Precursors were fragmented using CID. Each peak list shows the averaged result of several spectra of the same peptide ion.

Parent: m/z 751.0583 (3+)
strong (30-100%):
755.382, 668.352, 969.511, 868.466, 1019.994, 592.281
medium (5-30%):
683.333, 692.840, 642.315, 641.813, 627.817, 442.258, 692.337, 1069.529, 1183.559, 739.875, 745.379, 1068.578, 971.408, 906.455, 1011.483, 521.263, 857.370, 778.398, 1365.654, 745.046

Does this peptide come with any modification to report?
No, none.

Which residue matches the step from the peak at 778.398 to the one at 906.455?
The peaks are 128.057 apart, matching glutamine (Q) with residue mass 128.059.

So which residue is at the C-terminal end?
Lysine, symbol K.

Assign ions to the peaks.
- y7, 755.382
- y6, 668.352
- y9, 969.511
- y8, 868.466
- y18++, 1019.994
- b10++, 592.281
- b12-H2O++, 683.333
- b12++ 13C, 692.840
- b11++ 13C, 642.315
- b11++, 641.813
- y4, 442.258
- b12++, 692.337
- b10, 1183.559
- b13-H2O++, 739.875
- parent-NH3+++, 745.379
- y10, 1068.578
- b8, 906.455
- y18-NH3++, 1011.483
- b7, 778.398
- b12-H2O, 1365.654
- parent-H2O+++, 745.046

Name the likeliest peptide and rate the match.
LVDEALHQYNVTISPEPTPK, probability 0.99

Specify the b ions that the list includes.
b7, b8, b10, b11 and b12.

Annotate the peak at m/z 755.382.
m/z 755.382 represents y7, namely the last 7 residues (SPEPTPK), charge 1+.

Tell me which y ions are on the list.
y4, y6, y7, y8, y9, y10 and y18.